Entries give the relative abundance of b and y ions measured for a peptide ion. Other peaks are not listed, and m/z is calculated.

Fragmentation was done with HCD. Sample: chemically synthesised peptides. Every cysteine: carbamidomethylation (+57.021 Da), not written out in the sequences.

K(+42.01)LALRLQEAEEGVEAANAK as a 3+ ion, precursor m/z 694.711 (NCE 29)
peak(147.113, 10) <y_1>
peak(218.150, 8) <y_2>
peak(284.197, 36) <b_2>
peak(312.713, 3) <b_5++>
peak(332.193, 17) <y_3>
peak(355.234, 26) <b_3>
peak(369.255, 2) <b_6++>
peak(380.203, 2) <y_8++>
peak(403.230, 19) <y_4>
peak(433.285, 19) <b_7++>
peak(474.267, 31) <y_5>
peak(497.806, 61) <b_8++>
peak(533.324, 23) <b_9++>
peak(597.846, 18) <b_10++>
peak(603.310, 57) <y_6>
peak(624.419, 9) <b_5>
peak(662.367, 10) <b_11++>
peak(690.878, 15) <b_12++>
peak(702.378, 17) <y_7>
peak(737.503, 13) <b_6>
peak(759.400, 75) <y_8>
peak(807.908, 8) <y_15++>
peak(840.452, 2) <b_15++>
peak(864.450, 16) <y_16++>
peak(865.562, 21) <b_7>
peak(888.442, 45) <y_9>
peak(899.968, 100) <y_17++>
peak(956.510, 22) <y_18++>
peak(994.604, 28) <b_8>
peak(1017.485, 26) <y_10>
peak(1065.641, 20) <b_9>
peak(1088.522, 10) <y_11>
peak(1194.684, 17) <b_10>
peak(1217.564, 5) <y_12>
peak(1323.727, 3) <b_11>
peak(1380.748, 5) <b_12>

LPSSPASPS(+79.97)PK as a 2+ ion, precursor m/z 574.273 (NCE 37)
peak(147.113, 75) <y_1>
peak(211.144, 62) <b_2>
peak(244.166, 100) <y_2>
peak(298.176, 19) <b_3>
peak(382.173, 33) <y_7++>
peak(385.208, 21) <b_4>
peak(508.217, 49) <y_4>
peak(517.731, 26) <y_10++>
peak(595.249, 25) <y_5>
peak(763.339, 96) <y_7>
peak(850.371, 35) <y_8>
peak(937.403, 100) <y_9>
peak(1034.455, 21) <y_10>

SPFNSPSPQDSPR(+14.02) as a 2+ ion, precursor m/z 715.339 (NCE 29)
peak(185.092, 12) <b_2>
peak(286.187, 4) <y_2>
peak(332.160, 11) <b_3>
peak(357.182, 2) <y_6++>
peak(373.219, 15) <y_3>
peak(446.203, 17) <b_4>
peak(449.225, 8) <y_8++>
peak(492.741, 5) <y_9++>
peak(533.235, 23) <b_5>
peak(623.297, 4) <y_11++>
peak(671.823, 11) <y_12++>
peak(713.358, 19) <y_6>
peak(717.320, 4) <b_7>
peak(800.390, 9) <y_7>
peak(897.442, 100) <y_8>
peak(984.474, 29) <y_9>
peak(1057.458, 4) <b_10>
peak(1098.517, 27) <y_10>
peak(1245.586, 11) <y_11>

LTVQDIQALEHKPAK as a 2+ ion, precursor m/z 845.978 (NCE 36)
peak(147.113, 26) <y_1>
peak(215.139, 47) <b_2>
peak(218.150, 24) <y_2>
peak(315.203, 100) <y_3>
peak(443.298, 30) <y_4>
peak(557.293, 16) <b_5>
peak(580.357, 23) <y_5>
peak(625.349, 10) <y_11++>
peak(689.378, 18) <y_12++>
peak(709.399, 15) <y_6>
peak(822.483, 13) <y_7>
peak(893.520, 24) <y_8>
peak(1021.579, 16) <y_9>
peak(1134.663, 13) <y_10>
peak(1249.690, 28) <y_11>
peak(1377.749, 12) <y_12>

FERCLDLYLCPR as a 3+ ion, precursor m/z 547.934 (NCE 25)
peak(175.119, 3) <y_1>
peak(216.605, 2) <y_3++>
peak(272.172, 15) <y_2>
peak(273.147, 11) <y_4++>
peak(277.118, 3) <b_2>
peak(353.671, 2) <b_5++>
peak(354.679, 14) <y_5++>
peak(411.184, 32) <b_6++>
peak(432.202, 52) <y_3>
peak(467.726, 17) <b_7++>
peak(545.286, 100) <y_4>
peak(549.258, 11) <b_8++>
peak(593.250, 3) <b_4>
peak(605.800, 2) <b_9++>
peak(683.342, 7) <y_10++>
peak(706.334, 4) <b_5>
peak(708.350, 64) <y_5>
peak(747.863, 5) <y_11++>
peak(821.361, 48) <b_6>
peak(934.445, 51) <b_7>
peak(936.461, 8) <y_7>
peak(1097.508, 20) <b_8>
peak(1210.593, 2) <b_9>

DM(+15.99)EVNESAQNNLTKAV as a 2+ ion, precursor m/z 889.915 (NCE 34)
peak(189.123, 3) <y_2>
peak(263.070, 90) <b_2>
peak(317.218, 23) <y_3>
peak(392.112, 100) <b_3>
peak(418.266, 16) <y_4>
peak(491.181, 21) <b_4>
peak(531.350, 5) <y_5>
peak(605.224, 4) <b_5>
peak(645.393, 7) <y_6>
peak(734.266, 8) <b_6>
peak(759.436, 8) <y_7>
peak(821.298, 1) <b_7>
peak(887.495, 5) <y_8>
peak(892.335, 2) <b_8>
peak(958.532, 8) <y_9>
peak(1045.564, 14) <y_10>
peak(1174.606, 6) <y_11>
peak(1288.649, 17) <y_12>
peak(1387.718, 3) <y_13>
peak(1516.760, 1) <y_14>

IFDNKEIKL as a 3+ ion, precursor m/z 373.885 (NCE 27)
peak(132.102, 10) <y_1>
peak(260.197, 22) <y_2>
peak(261.160, 4) <b_2>
peak(315.713, 3) <y_5++>
peak(372.734, 25) <y_6++>
peak(373.281, 11) <y_3>
peak(376.187, 4) <b_3>
peak(430.248, 30) <y_7++>
peak(494.777, 8) <b_8++>
peak(502.324, 8) <y_4>
peak(503.782, 100) <y_8++>
peak(630.419, 8) <y_5>
peak(744.461, 11) <y_6>
peak(747.367, 32) <b_6>
peak(859.488, 13) <y_7>

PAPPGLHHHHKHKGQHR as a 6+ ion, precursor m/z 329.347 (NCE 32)
peak(156.593, 6) <y_2++>
peak(169.097, 100) <b_2>
peak(175.119, 48) <y_1>
peak(249.133, 7) <y_4++>
peak(312.178, 29) <y_2>
peak(313.180, 13) <y_5++>
peak(343.193, 18) <y_8+++>
peak(381.710, 39) <y_6++>
peak(388.880, 10) <y_9+++>
peak(420.224, 6) <b_5>
peak(434.566, 20) <y_10+++>
peak(440.236, 12) <y_3>
peak(497.258, 81) <y_4>
peak(514.286, 23) <y_8++>
peak(582.816, 22) <y_9++>
peak(625.353, 51) <y_5>
peak(651.345, 13) <y_10++>
peak(762.412, 33) <y_6>
peak(890.507, 9) <y_7>

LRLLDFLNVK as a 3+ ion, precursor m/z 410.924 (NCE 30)
peak(147.113, 24) <y_1>
peak(246.181, 19) <y_2>
peak(270.192, 33) <b_2>
peak(306.197, 4) <b_5++>
peak(310.692, 5) <y_5++>
peak(360.224, 50) <y_3>
peak(383.277, 40) <b_3>
peak(473.308, 57) <y_4>
peak(496.361, 22) <b_4>
peak(559.340, 3) <y_9++>
peak(611.388, 100) <b_5>
peak(620.377, 29) <y_5>
peak(735.404, 18) <y_6>
peak(758.456, 23) <b_6>

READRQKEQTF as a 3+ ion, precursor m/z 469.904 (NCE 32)
peak(166.086, 72) <y_1>
peak(267.134, 34) <y_2>
peak(286.151, 3) <b_2>
peak(314.662, 15) <b_5++>
peak(357.188, 9) <b_3>
peak(378.691, 32) <b_6++>
peak(442.738, 43) <b_7++>
peak(468.749, 3) <y_7++>
peak(472.215, 32) <b_4>
peak(507.260, 56) <b_8++>
peak(526.262, 4) <y_8++>
peak(571.289, 100) <b_9++>
peak(621.813, 24) <b_10++>
peak(628.316, 4) <b_5>

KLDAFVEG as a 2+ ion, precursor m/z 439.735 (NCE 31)
peak(205.082, 16) <y_2>
peak(242.186, 3) <b_2>
peak(357.213, 16) <b_3>
peak(428.250, 23) <b_4>
peak(575.319, 100) <b_5>
peak(674.387, 58) <b_6>
peak(803.430, 2) <b_7>